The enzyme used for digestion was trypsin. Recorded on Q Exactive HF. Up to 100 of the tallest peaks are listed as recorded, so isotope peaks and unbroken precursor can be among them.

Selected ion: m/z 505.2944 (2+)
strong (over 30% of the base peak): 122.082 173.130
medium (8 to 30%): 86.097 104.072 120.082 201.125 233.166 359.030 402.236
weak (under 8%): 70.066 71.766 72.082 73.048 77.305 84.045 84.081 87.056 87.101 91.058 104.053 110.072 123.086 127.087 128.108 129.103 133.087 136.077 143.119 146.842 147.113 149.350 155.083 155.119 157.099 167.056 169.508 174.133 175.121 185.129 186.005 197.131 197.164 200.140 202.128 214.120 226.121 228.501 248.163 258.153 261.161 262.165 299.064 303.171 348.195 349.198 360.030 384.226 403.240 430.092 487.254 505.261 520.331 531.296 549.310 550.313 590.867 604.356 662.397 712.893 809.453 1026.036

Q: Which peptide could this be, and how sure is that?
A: {"SLFIFPGTK": "99%"}

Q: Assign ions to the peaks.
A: 173.130 -> a2; 86.097 -> imm. L/I; 120.082 -> imm. F; 201.125 -> b2; 233.166 -> int LF-CO; 402.236 -> y4; 549.310 -> y5; 174.133 -> a2 iso1; 70.066 -> imm. P; 550.313 -> y5 iso1; 129.103 -> y1-H2O; 261.161 -> int LF; 348.195 -> b3; 809.453 -> y7; 531.296 -> y5-H2O; 384.226 -> y4-H2O; 403.240 -> y4 iso1; 127.087 -> int PG-CO; 84.081 -> imm. K-NH3; 662.397 -> y6; 202.128 -> b2 iso1; 147.113 -> y1; 87.101 -> imm. L/I iso1; 248.163 -> y2; 155.083 -> int PG; 262.165 -> int LF iso1

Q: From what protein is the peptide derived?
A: Phospholipase A2 (A0A4D5RLQ1, Ixodes scapularis), residues 172 to 180 (not unique: other genes encoding it, 3).